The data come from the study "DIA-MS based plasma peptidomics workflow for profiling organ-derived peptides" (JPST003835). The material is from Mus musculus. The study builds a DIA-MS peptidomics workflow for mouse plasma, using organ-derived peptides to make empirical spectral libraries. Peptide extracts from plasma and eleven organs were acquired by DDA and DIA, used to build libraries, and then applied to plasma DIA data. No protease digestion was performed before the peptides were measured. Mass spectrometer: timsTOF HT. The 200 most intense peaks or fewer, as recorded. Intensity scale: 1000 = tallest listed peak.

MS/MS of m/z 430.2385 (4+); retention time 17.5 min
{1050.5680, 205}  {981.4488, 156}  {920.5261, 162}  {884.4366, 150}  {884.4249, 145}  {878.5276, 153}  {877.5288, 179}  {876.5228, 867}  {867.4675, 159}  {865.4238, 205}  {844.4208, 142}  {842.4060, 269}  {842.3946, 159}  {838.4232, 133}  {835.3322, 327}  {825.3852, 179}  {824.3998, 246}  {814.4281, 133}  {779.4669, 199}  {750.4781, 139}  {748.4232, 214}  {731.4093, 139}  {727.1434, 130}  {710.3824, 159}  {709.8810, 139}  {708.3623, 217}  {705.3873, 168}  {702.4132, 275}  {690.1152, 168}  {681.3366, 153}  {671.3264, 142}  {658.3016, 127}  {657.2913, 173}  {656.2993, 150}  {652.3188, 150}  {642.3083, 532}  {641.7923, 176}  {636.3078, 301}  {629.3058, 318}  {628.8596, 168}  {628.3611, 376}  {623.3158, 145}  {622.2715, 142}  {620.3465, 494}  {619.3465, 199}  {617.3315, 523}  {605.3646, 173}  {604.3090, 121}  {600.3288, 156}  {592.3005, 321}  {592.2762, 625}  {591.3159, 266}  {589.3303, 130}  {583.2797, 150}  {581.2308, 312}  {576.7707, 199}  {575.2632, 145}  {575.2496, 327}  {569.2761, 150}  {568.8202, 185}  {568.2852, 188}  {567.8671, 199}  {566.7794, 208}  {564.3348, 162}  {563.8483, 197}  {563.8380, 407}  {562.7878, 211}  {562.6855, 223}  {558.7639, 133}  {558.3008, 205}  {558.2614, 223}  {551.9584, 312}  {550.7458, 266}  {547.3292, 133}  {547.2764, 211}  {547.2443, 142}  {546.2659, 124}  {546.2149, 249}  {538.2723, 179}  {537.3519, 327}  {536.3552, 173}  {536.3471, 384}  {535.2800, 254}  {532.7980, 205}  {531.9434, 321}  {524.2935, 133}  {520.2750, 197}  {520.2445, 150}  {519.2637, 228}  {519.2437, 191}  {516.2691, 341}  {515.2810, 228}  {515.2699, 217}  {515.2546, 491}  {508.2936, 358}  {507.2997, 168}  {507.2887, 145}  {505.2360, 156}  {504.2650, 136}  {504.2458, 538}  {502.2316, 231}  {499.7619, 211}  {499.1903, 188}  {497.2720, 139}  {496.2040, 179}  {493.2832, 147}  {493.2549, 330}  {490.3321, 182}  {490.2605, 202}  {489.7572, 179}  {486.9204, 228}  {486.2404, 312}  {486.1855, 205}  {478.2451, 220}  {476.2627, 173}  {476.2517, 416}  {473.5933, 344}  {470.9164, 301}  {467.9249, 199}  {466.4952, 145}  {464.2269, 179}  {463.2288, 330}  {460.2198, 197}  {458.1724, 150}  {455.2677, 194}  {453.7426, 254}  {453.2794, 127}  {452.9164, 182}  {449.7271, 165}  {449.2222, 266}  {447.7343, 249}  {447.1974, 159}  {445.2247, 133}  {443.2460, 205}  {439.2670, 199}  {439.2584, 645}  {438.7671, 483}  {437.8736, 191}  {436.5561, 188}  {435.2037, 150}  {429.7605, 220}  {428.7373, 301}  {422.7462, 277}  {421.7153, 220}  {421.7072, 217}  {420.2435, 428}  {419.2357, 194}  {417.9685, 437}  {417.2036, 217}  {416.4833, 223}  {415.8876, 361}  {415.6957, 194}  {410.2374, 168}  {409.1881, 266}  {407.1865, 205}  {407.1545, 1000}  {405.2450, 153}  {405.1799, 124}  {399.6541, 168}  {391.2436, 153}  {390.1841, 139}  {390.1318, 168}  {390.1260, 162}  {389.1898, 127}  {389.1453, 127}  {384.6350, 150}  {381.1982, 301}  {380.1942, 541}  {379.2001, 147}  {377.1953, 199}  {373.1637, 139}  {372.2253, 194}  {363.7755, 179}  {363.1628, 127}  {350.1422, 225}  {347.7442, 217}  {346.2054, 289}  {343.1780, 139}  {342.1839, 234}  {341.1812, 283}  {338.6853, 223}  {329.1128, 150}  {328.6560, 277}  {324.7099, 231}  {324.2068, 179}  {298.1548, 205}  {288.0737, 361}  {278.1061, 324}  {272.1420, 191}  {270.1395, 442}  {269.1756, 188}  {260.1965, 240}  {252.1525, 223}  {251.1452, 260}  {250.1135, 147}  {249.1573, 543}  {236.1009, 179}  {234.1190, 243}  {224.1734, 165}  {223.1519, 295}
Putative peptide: GKNYELHPDKYILK
P(correct): 99%
Modified residues: none | Molecular formula: C80H124N20O22 | Theoretical neutral mass: 1716.9199 Da | Precursor error: +2.9 ppm | Share of listed intensity explained: 27% | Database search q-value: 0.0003
Matched peaks: y2 260.1965, y5-NH3^2 324.2068, internal-PDK 341.1812, internal-ELH 380.1942, internal-ELH M+1 381.1982, internal-NYE-H2O 389.1453, internal-NYE 407.1545, y10^3 419.2357, b7^2 421.7153, y7^2 438.7671, y7^2 M+1 439.2670, b4-H2O 445.2247, b11^3 449.2222, b4 463.2288, y11^3 473.5933, internal-HPDK 478.2451, b12^3 486.9204, internal-PDKY 504.2458, y8^2 507.2997, b9-NH3^2 519.2437, internal-NYEL 520.2445, internal-DKYI 520.2750, y4 536.3471, y9^2 563.8380, y9^2 M+1 564.3348, b5-NH3 575.2496, b10-NH3^2 583.2797, b5 592.2762, internal-PDKYI 617.3315, y10-H2O^2 619.3465, y10^2 628.3611, y10^2 M+1 628.8596, y11^2 709.8810, y11^2 M+1 710.3824, y6 779.4669, a7 814.4281, b7-H2O 824.3998, b7-NH3 825.3852, b7 842.4060, y7 876.5228, y7 M+1 877.5288, y7 M+2 878.5276